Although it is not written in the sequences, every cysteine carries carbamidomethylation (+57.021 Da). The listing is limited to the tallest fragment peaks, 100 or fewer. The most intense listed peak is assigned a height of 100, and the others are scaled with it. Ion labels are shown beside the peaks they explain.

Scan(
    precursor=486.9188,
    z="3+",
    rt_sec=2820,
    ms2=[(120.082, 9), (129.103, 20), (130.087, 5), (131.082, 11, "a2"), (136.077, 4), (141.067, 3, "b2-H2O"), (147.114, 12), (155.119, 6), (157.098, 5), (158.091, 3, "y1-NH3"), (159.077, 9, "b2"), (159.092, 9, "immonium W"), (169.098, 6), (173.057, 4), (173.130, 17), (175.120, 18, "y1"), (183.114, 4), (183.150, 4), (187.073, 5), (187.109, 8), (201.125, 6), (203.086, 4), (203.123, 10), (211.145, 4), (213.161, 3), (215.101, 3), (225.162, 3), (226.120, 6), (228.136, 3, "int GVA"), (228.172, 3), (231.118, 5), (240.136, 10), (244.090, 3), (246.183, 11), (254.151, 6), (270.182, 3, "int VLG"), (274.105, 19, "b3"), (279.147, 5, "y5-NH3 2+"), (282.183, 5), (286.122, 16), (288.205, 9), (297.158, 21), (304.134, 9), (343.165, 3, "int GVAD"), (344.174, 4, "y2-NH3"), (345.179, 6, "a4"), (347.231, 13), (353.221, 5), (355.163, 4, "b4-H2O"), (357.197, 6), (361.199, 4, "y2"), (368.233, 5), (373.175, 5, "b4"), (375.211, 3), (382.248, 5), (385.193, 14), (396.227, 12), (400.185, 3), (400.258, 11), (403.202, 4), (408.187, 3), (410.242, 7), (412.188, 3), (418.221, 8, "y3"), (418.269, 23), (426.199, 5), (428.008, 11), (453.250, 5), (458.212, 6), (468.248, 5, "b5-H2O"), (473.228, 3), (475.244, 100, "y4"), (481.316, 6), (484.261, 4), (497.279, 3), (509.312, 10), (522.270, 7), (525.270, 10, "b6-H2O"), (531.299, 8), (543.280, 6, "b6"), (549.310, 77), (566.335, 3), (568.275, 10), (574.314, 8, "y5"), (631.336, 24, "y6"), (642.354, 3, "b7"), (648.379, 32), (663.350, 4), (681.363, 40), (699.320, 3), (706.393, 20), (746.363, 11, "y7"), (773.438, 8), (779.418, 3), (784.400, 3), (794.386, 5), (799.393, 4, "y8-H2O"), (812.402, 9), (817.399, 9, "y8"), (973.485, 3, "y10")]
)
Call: SADVLGVADGVGGWR (0.99)
Mods: none; Formula: C63H99N19O21; Theoretical neutral mass: 1457.7263 Da; Precursor error: +5.7 ppm; Matched intensity: 31%; Protein: Protein phosphatase PTC7 homolog (PPTC7, Q8NI37); Organism: Homo sapiens; Order not fixed by the main ion series: S1-A2

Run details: Sample organism: Homo sapiens. Digested with trypsin. The data were collected using HCD fragmentation.